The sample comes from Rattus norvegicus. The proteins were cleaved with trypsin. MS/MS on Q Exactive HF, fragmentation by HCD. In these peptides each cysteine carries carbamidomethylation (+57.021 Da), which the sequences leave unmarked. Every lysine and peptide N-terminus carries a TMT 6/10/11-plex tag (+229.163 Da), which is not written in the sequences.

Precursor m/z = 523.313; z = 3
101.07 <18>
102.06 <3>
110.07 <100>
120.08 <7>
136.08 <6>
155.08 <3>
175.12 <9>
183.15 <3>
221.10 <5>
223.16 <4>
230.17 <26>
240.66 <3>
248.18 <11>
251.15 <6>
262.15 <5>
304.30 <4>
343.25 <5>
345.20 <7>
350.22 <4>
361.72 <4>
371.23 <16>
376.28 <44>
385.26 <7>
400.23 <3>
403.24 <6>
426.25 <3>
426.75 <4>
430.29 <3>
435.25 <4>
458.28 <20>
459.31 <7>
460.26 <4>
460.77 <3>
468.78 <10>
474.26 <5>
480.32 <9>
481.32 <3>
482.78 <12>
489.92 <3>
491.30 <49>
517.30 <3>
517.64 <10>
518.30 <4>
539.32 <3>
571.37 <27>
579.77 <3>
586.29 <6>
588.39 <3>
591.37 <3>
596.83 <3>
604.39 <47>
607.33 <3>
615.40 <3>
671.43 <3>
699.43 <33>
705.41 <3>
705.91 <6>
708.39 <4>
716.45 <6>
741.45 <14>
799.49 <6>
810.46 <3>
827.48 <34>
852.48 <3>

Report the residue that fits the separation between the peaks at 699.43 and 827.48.
They sit 128.05 apart, and that matches glutamine (Q) (residue mass 128.06).

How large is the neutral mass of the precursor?
By the relation M = (m/z − 1.00728) × 3, M is 1566.917 Da.

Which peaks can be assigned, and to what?
376.28 → y1
491.30 → y2
604.39 → y3
741.45 → y4
371.23 → y4^2
345.20 → b1
458.28 → b2
571.37 → b3
699.43 → b4
827.48 → b5
482.78 → b6^2
596.83 → b8^2
852.48 → y5-NH3
426.25 → y5-H2O^2
426.75 → y5-NH3^2
810.46 → b5-NH3
474.26 → b6-NH3^2
430.29 → a2
671.43 → a4
799.49 → a5
517.30 → parent-H2O^3
517.64 → parent-NH3^3
223.16 → int. HL-CO
251.15 → int. HL
101.07 → Q immonium
110.07 → H immonium
230.17 → tag ion

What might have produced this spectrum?
DILQQHLDK (near certain)

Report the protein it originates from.
Retinoblastoma-like protein 2 (Rbl2, O55081), residues 382 to 390.

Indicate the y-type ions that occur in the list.
y1, y2, y3 and y4.

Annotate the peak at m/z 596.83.
That's b8^2 at m/z 596.83, in other words the first 8 residues (DILQQHLD), charge 2+.

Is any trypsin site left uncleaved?
No, none.